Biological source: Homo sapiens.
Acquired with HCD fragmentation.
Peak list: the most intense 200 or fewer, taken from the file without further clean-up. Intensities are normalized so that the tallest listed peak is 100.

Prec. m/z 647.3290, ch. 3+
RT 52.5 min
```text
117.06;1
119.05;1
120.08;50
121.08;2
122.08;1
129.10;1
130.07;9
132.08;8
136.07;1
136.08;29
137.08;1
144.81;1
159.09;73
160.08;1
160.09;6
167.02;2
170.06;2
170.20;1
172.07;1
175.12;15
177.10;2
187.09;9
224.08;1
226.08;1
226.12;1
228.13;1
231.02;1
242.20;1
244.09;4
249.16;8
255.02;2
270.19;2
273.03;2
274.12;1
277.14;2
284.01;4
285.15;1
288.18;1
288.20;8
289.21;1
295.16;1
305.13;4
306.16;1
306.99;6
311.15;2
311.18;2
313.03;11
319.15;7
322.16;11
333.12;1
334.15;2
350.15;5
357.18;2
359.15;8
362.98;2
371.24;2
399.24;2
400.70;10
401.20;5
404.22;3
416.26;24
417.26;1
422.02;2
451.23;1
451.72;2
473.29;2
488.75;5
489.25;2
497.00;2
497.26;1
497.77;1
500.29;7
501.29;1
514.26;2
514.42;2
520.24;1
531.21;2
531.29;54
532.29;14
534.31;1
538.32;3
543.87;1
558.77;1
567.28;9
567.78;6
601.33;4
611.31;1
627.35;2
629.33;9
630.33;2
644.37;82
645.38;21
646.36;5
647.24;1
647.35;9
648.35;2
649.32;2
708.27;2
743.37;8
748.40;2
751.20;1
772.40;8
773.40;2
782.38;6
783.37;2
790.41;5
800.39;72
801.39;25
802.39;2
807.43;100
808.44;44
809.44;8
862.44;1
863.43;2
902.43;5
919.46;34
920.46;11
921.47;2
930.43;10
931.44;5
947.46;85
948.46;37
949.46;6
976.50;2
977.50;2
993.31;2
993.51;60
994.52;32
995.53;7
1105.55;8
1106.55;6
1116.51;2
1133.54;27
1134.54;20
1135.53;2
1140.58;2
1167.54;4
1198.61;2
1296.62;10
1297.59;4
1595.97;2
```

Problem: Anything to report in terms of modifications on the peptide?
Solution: None.

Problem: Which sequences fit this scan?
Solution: RLTEENGFWYLDQIR 99%

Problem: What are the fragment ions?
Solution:
y6: 807.43
b8: 947.46
y5: 644.37
imm W: 159.09
b7: 800.39
y7: 993.51
y4: 531.29
imm F: 120.08
y6 isotope: 808.44
b8 isotope: 948.46
a8: 919.46
y7 isotope: 994.52
imm Y: 136.08
b9: 1133.54
b7 isotope: 801.39
y3: 416.26
y5 isotope: 645.38
b9 isotope: 1134.54
y1: 175.12
y4 isotope: 532.29
a8 isotope: 920.46
internal WY-CO: 322.16
b8-NH3: 930.43
b7++: 400.70
b5: 629.33
b9++: 567.28
y2: 288.20
b6: 743.37
a9: 1105.55
a7: 772.40
y6 2nd isotope: 809.44
b4: 500.29
y7 2nd isotope: 995.53
b9++ isotope: 567.78
b7-H2O: 782.38
a9 isotope: 1106.55
b8 2nd isotope: 949.46
imm W isotope: 160.09
y7-NH3++: 488.75
internal WY: 350.15
b8-NH3 isotope: 931.44
b7++ isotope: 401.20
y6-NH3: 790.41
internal EN: 244.09
a5: 601.33
y6++: 404.22
internal FW: 334.15
b5 isotope: 630.33
y7-NH3++ isotope: 489.25
a7 isotope: 773.40
b9-NH3: 1116.51
b7 2nd isotope: 802.39
imm F isotope: 121.08
internal LDQ: 357.18
a8 2nd isotope: 921.47
y4-NH3: 514.26
b2: 270.19
y3-NH3: 399.24
y8: 1140.58
b3: 371.24
internal EN-H2O: 226.08
y3 isotope: 417.26
internal YLDQ: 520.24
b5-H2O++: 306.16
y7++: 497.26
b9-NH3++: 558.77
y2 isotope: 289.21
b5-H2O: 611.31
imm Y isotope: 137.08
internal NG: 172.07
a2: 242.20

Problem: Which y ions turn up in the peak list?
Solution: y1, y2, y3, y4, y5, y6, y7 and y8.

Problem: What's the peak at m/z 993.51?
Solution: It is y7 at m/z 993.51: the last 7 residues (WYLDQIR), charge 1+.

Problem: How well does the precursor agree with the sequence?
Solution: The error is +3.3 ppm relative to the theoretical m/z of 647.3269.

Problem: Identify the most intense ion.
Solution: The signal at m/z 807.43 is annotated y6: the last 6 residues (YLDQIR), charge 1+.